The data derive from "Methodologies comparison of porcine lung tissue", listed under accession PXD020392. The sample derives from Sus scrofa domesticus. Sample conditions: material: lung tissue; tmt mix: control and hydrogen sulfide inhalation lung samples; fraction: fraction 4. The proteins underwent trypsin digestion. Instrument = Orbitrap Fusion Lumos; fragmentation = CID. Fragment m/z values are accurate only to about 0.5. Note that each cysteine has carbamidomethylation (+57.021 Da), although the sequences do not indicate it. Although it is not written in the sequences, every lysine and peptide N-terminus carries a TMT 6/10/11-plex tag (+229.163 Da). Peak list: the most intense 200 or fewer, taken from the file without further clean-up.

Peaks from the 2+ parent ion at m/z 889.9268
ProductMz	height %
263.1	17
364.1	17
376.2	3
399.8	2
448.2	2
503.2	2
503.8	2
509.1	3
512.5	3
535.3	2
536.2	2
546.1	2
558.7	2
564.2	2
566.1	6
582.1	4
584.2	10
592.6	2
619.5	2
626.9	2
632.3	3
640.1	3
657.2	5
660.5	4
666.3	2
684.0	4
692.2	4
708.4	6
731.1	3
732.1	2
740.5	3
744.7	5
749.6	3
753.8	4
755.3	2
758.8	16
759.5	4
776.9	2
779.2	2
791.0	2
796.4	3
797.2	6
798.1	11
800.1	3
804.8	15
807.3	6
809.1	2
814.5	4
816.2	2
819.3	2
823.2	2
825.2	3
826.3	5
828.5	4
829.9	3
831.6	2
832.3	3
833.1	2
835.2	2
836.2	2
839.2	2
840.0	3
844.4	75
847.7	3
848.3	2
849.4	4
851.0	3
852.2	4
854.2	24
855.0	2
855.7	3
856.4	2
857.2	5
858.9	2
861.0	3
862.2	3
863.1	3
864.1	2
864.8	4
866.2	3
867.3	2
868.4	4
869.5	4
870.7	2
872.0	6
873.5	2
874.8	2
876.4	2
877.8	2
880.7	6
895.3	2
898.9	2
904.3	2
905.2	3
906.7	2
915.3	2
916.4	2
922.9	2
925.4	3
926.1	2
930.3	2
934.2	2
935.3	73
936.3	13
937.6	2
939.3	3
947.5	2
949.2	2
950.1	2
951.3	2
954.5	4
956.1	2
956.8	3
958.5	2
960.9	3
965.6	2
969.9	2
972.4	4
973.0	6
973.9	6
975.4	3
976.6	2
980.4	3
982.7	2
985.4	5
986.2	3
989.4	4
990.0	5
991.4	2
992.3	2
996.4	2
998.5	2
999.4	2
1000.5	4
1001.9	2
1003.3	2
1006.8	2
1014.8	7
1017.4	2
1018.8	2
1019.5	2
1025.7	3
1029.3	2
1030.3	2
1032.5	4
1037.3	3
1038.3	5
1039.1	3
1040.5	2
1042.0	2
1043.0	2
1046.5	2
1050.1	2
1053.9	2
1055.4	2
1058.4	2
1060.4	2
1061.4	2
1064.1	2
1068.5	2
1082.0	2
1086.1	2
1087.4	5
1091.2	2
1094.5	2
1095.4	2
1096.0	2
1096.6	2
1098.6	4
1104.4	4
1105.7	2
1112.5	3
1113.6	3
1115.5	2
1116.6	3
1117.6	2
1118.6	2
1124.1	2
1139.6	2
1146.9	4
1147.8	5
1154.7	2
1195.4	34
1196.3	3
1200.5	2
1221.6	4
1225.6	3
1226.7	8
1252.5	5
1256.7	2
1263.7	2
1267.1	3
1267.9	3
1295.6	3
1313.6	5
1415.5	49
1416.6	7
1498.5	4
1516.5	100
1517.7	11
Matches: {"DFSLDGAPYGYTPF": 0.99}
Theoretical neutral mass: 1777.8402 Da | Share of listed intensity explained: 45% | Observed mass: 1777.839 Da | Termini: one end was not made by the enzyme | Stretches of unproven order: D1-S3, P13-F14
Fragment annotation:
mz,ion
1516.5,b12
844.4,y7
935.3,b7
1415.5,b11
1195.4,b9
364.1,y3
263.1,y2
936.3,b7 M+1
1517.7,b12 M+1
584.2,y5
807.3,b5
1087.4,y10
826.3,y7-H2O
1252.5,b10
972.4,y9
1032.5,b8
692.2,b4
1196.3,b9 M+1
509.1,y4-H2O
915.3,y8
1200.5,y11